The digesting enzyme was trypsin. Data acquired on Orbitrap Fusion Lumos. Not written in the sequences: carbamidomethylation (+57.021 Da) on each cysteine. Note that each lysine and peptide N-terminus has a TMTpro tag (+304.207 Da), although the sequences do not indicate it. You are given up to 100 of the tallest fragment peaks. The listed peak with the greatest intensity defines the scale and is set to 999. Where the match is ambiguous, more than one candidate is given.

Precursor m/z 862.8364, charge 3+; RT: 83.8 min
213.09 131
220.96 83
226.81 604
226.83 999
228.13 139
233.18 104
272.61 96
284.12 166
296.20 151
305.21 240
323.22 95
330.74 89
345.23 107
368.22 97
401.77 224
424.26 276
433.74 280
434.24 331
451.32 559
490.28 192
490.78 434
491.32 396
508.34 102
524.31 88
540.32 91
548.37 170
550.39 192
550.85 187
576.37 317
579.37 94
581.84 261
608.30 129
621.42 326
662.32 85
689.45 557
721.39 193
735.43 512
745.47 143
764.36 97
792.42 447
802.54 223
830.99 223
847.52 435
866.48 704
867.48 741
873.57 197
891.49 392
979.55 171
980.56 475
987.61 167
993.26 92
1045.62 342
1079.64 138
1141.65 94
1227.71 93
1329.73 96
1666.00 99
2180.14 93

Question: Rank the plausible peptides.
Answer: TGILLANLGTPDAPTPEAVK
ID confidence: 99%
Other candidates: none

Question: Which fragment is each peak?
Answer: 451.32 [y1]; 689.45 [b4]; 847.52 [y5]; 1045.62 [y7]; 621.42 [y3]; 576.37 [b3]; 424.26 [y5^2]; 305.21 [intact tag]; 802.54 [b5]; 873.57 [b6]; 550.39 [y2]; 548.37 [a3]; 987.61 [b7]; 284.12 [PDA internal]

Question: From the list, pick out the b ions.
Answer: b3, b4, b5, b6 and b7.

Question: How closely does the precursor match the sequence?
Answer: Calculation gives m/z 862.8381, hence an error of -2.0 ppm.